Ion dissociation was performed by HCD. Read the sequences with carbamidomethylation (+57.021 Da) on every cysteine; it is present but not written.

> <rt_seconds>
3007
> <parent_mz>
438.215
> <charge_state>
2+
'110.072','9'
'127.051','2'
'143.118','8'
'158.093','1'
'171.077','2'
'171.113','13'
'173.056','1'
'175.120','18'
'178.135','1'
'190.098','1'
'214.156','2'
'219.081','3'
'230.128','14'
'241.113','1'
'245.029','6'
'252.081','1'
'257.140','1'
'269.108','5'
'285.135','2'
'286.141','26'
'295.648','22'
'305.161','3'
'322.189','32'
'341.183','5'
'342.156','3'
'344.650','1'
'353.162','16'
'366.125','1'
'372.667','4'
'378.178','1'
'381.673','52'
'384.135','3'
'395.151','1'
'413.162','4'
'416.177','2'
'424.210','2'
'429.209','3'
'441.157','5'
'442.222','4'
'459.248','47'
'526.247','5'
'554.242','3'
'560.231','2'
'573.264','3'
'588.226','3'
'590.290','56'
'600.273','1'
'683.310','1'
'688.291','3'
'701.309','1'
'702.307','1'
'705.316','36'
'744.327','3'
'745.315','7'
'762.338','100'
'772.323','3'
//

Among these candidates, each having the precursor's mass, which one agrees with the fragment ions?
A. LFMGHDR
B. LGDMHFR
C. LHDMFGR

B, that is, LGDMHFR. Matched ions (b and y): 4 for A, 13 for B and 4 for C.

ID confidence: 99%
Interpreted peaks:
762.338  y_6
590.290  y_4
381.673  y_6^2
459.248  y_3
705.316  y_5
322.189  y_2
286.141  b_3
295.648  y_4^2
175.120  y_1
353.162  y_5^2
171.113  b_2
110.072  H immonium
143.118  a_2
745.315  y_6-NH3
269.108  internal MH
441.157  internal GDMH
526.247  a_5
372.667  y_6-H2O^2
442.222  y_3-NH3
554.242  b_5
573.264  y_4-NH3
744.327  y_6-H2O
384.135  internal DMH
429.209  parent-H2O^2
305.161  y_2-NH3
688.291  y_5-NH3
342.156  b_6-H2O^2
285.135  internal HF
416.177  internal MHF
158.093  y_1-NH3
173.056  internal GD
241.113  internal MH-CO
344.650  y_5-NH3^2
257.140  internal HF-CO
701.309  b_6